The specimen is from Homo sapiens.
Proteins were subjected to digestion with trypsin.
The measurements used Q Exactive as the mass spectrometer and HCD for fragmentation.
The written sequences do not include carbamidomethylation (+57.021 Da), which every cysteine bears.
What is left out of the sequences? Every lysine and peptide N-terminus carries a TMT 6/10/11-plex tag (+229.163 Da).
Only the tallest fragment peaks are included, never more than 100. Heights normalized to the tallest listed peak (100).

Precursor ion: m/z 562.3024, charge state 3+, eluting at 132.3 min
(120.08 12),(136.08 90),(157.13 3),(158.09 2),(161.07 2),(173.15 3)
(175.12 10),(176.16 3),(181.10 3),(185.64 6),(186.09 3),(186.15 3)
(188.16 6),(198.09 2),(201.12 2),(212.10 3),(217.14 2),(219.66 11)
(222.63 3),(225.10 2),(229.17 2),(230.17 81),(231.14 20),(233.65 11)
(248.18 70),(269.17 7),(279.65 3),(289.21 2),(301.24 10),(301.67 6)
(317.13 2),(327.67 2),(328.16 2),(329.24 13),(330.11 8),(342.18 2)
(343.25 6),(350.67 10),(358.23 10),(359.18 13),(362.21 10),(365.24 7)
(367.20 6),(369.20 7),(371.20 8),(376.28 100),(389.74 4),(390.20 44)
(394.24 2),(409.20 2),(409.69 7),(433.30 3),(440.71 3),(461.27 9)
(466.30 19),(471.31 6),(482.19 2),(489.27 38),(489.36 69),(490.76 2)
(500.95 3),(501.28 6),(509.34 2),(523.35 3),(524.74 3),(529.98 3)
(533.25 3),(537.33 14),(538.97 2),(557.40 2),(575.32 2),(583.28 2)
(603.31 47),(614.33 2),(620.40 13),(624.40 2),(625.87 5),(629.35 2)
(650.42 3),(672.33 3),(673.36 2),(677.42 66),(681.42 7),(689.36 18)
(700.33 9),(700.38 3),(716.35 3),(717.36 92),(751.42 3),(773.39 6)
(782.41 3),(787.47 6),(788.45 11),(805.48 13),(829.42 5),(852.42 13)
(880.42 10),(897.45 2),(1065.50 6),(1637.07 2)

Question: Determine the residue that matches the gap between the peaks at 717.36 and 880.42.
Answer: The gap is 163.06, which matches tyrosine (Y), residue mass 163.06.

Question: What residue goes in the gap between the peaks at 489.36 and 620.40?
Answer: For a gap of 131.04, the match is methionine (M), with residue mass 131.04.

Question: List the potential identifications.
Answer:
1. CVNNYQGMLK - 99%

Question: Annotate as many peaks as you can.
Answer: 376.28 [y(1)] | 717.36 [b(4)] | 136.08 [imm. Y] | 230.17 [intact tag] | 489.36 [y(2)] | 677.42 [y(4)] | 603.31 [b(3)] | 390.20 [b(1)] | 489.27 [b(2)] | 689.36 [a(4)] | 852.42 [a(5)] | 805.48 [y(5)] | 620.40 [y(3)] | 788.45 [y(5)-NH3] | 362.21 [a(1)] | 880.42 [b(5)] | 700.33 [b(4)-NH3] | 461.27 [a(2)] | 1065.50 [b(7)] | 186.09 [QG internal] | 575.32 [a(3)] | 158.09 [QG-CO internal] | 317.13 [QGM internal]

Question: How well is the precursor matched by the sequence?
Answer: +0.7 ppm, based on a calculated m/z of 562.3020.

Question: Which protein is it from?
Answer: TIP41-like protein (TIPRL, O75663), residues 75 to 84.